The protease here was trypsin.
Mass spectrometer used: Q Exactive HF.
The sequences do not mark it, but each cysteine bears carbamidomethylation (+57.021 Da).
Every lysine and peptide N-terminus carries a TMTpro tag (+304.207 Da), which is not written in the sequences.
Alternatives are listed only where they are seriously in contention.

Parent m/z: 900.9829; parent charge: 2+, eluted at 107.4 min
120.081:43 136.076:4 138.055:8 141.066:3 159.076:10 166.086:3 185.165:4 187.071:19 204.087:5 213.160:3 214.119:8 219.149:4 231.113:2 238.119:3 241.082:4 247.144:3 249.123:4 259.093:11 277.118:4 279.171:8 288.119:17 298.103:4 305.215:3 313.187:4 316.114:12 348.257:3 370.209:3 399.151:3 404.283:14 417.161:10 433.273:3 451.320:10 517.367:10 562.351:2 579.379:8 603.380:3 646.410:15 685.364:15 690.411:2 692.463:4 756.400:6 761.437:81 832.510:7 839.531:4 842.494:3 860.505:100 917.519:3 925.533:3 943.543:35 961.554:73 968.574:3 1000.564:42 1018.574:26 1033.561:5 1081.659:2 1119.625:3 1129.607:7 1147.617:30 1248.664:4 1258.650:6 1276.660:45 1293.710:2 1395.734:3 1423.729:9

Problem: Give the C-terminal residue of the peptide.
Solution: F (phenylalanine).

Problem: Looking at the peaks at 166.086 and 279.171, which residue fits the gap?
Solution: Peak-to-peak difference 113.085; matches leucine or isoleucine (L/I), residue mass 113.084.

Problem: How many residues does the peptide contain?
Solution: Number of residues: 13.

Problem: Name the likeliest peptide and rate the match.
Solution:
- VLEDVTGEEFVLF (confidence 0.99)

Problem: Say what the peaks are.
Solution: 120.081 (imm(F)), 141.066 (int. TG-H2O), 159.076 (int. TG), 166.086 (y1), 185.165 (int. VL-CO), 187.071 (int. GE), 213.160 (int. VL), 219.149 (int. FV-CO), 241.082 (int. EE-H2O), 247.144 (int. FV), 249.123 (int. EF-CO), 259.093 (int. EE), 277.118 (int. EF), 279.171 (y2), 288.119 (int. TGE), 298.103 (int. GEE-H2O), 305.215 (tag ion), 316.114 (int. GEE), 404.283 (b1), 417.161 (int. TGEE), 517.367 (b2), 646.410 (b3), 761.437 (b4), 832.510 (a5), 842.494 (b5-H2O), 860.505 (b5), 943.543 (b6-H2O), 961.554 (b6), 1000.564 (b7-H2O), 1018.574 (b7), 1119.625 (a8), 1129.607 (b8-H2O), 1147.617 (b8), 1248.664 (a9), 1258.650 (b9-H2O), 1276.660 (b9), 1395.734 (a10), 1423.729 (b10)

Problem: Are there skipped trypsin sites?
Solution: Count: 0.

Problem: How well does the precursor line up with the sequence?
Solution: Against the calculated m/z of 900.9832, the error is -0.3 ppm.

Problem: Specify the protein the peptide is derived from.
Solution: Apoptosis inhibitor 5 (Api5, B1WC49), residues 182 to 194.

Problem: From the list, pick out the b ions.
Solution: b1, b2, b3, b4, b5, b6, b7, b8, b9 and b10.